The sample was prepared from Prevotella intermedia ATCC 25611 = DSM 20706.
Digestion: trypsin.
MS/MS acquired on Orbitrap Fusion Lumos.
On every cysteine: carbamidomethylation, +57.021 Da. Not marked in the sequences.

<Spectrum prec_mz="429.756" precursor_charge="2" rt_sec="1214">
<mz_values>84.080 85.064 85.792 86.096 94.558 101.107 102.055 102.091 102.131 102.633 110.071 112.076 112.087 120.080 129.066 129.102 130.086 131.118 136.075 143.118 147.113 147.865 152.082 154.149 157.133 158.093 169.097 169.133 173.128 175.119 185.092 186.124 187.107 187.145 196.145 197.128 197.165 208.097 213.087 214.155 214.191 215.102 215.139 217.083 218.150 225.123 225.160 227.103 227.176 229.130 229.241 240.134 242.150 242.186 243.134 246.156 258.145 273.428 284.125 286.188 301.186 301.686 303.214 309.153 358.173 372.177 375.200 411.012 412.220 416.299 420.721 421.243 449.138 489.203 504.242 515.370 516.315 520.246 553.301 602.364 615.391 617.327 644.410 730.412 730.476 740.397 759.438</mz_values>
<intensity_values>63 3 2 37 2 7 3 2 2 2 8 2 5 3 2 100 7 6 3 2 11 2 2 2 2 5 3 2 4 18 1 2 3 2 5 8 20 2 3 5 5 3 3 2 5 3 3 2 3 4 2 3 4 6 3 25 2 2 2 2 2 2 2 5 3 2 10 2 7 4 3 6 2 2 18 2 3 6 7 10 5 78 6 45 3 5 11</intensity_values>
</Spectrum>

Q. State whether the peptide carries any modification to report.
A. Modifications to report: none.

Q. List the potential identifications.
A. KIIEEAR
Confidence: 99%
Other possibilities: n/a

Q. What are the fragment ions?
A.
- y5, 617.327
- imm(K-NH3), 84.080
- y6, 730.412
- imm(L/I), 86.096
- y2, 246.156
- y1, 175.119
- y4, 504.242
- y3, 375.200
- a1, 101.107
- p-NH3++, 421.243
- b2, 242.186
- y1-NH3, 158.093
- a2, 214.191
- imm(R-NH3), 112.087
- y2-NH3, 229.130
- b2-NH3, 225.160
- imm(E), 102.055
- y3-NH3, 358.173
- int. IEE, 372.177
Likely co-fragmented peptide: VDEVIRK, charge 2, m/z 429.76; its peaks: y1 147.113, b2 215.102, y2 303.214, y3 416.299, y4 515.370, y5 644.410, y6 759.438